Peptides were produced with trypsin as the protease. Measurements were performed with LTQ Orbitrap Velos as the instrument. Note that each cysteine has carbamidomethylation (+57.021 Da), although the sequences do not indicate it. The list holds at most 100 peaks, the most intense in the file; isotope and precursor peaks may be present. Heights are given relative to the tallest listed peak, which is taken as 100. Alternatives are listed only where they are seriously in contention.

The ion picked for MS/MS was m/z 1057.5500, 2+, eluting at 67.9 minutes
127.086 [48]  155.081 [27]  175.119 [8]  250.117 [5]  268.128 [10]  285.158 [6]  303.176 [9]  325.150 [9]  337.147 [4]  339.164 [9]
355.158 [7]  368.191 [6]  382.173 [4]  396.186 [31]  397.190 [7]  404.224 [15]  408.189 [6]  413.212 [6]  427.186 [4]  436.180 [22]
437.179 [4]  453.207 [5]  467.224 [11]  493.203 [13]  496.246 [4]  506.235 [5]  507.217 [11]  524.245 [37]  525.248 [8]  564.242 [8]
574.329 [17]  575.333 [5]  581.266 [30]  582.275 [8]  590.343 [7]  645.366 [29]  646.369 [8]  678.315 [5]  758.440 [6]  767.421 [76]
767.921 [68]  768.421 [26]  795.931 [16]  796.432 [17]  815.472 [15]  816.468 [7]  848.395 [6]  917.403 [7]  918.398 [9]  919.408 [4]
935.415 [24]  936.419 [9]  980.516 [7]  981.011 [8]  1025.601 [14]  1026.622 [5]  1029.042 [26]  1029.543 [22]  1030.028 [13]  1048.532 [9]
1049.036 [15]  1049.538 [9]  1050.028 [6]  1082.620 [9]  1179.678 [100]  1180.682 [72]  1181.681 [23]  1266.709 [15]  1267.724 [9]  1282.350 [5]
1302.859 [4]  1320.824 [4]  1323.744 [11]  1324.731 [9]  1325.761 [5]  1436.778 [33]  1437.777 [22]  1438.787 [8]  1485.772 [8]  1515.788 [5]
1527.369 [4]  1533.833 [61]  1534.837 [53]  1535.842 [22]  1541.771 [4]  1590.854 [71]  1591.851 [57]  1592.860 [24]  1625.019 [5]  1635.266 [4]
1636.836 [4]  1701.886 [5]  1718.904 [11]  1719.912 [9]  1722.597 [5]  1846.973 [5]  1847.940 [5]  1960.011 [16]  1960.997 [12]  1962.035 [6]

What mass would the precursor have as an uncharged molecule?
2113.085 Da, the result of (m/z minus 1.00728) times 2.

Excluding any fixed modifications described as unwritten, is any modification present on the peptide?
Yes, as follows: oxidation on P3 and oxidation on P9.

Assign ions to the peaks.
175.119 → y1
303.176 → y3
404.224 → y4
574.329 → y6
645.366 → y7
758.440 → y8
815.472 → y9
1025.601 → y11
1082.620 → y12
1179.678 → y13
590.343 → y13²⁺
1266.709 → y14
1323.744 → y15
1436.778 → y16
1533.833 → y17
767.421 → y17²⁺
1590.854 → y18
795.931 → y18²⁺
1718.904 → y19
1846.973 → y21
1960.011 → y22
980.516 → y22²⁺
1029.042 → y23²⁺
155.081 → b2
268.128 → b3
325.150 → b4
396.186 → b5
524.245 → b6
581.266 → b7
678.315 → b8
848.395 → b10
935.415 → b11
1701.886 → y19-NH3
250.117 → b3-H2O
506.235 → b6-H2O
507.217 → b6-NH3
564.242 → b7-NH3
917.403 → b11-H2O
918.398 → b11-NH3
127.086 → a2
368.191 → a5
496.246 → a6
1048.532 → p-H2O²⁺
1049.036 → p-NH3²⁺
339.164 → internal PP(ox)GA
355.158 → internal PP(ox)GS
467.224 → internal PP(ox)GAQ
397.190 → b5+i
525.248 → b6+i
575.333 → y6+i
582.275 → b7+i
646.369 → y7+i
767.921 → y17²⁺+i
768.421 → y17²⁺+2i
796.432 → y18²⁺+i
816.468 → y9+i
919.408 → b11-NH3+i
936.419 → b11+i
981.011 → y22²⁺+i
1029.543 → y23²⁺+i
1049.538 → p-NH3²⁺+i
1180.682 → y13+i
1181.681 → y13+2i
1437.777 → y16+i
1438.787 → y16+2i
1534.837 → y17+i
1535.842 → y17+2i
1591.851 → y18+i
1592.860 → y18+2i
1719.912 → y19+i

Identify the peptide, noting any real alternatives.
1. GPP(ox)GAQGPP(ox)GSPGPLGIAGLTGAR	probable

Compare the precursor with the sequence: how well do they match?
From the calculated m/z, 1057.5531, an error of -2.9 ppm follows.

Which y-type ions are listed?
y1, y3, y4, y6, y7, y8, y9, y11, y12, y13, y14, y15, y16, y17, y18, y19, y21, y22 and y23.

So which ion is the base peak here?
The m/z 1179.678 peak is y13, meaning the last 13 residues (PGPLGIAGLTGAR), charge 1+.